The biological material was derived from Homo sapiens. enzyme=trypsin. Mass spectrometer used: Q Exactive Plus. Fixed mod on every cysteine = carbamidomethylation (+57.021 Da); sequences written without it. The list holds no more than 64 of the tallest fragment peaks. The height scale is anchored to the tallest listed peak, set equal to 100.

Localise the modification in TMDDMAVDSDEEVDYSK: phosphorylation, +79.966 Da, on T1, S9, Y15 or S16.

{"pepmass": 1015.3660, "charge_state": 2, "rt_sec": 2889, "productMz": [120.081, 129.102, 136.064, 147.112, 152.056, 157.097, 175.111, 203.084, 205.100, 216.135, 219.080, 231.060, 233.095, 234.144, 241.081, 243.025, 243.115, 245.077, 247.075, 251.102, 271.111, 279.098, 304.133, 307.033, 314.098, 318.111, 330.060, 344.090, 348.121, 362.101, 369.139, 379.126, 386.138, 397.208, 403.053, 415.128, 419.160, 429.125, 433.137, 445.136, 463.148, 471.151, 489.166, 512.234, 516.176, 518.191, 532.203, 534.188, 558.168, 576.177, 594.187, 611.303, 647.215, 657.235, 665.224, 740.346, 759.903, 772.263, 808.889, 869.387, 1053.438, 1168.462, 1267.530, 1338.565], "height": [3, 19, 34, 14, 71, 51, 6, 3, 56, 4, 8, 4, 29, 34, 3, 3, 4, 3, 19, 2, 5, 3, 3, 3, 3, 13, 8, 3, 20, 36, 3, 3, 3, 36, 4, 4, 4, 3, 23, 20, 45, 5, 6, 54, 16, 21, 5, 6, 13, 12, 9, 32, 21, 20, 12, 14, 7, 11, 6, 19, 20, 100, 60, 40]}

Answer: S9 (TMDDMAVDS(+79.97)DEEVDYSK). With the modification on S9 there is a fit to y3+ at 397.208, y4+ at 512.234 and y5+ at 611.303; with it on Y15 there is not. The ions y2+ at 234.144, y3+ at 397.208 and y4+ at 512.234 fit S9 and not S16. The observation of b2+ at 233.095, b3+ at 348.121 and b4+ at 463.148 is consistent with S9 and inconsistent with T1.

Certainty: 0.99
Marked peaks:
147.112	y1+
234.144	y2+
397.208	y3+
512.234	y4+
611.303	y5+
740.346	y6+
869.387	y7+
233.095	b2+
348.121	b3+
463.148	b4+
594.187	b5+
665.224	b6+
129.102	y1-H2O+
216.135	y2-H2O+
1053.438	y9-H3PO4+
1168.462	y10-H3PO4+
1267.530	y11-H3PO4+
1338.565	y12-H3PO4+
445.136	b4-H2O+
576.177	b5-H2O+
647.215	b6-H2O+
205.100	a2+
203.084	MA internal
219.080	MD-CO internal
231.060	DD internal
245.077	DE internal
247.075	MD internal
251.102	YS internal
279.098	DY internal
318.111	DMA internal
362.101	MDD internal
433.137	DDMA internal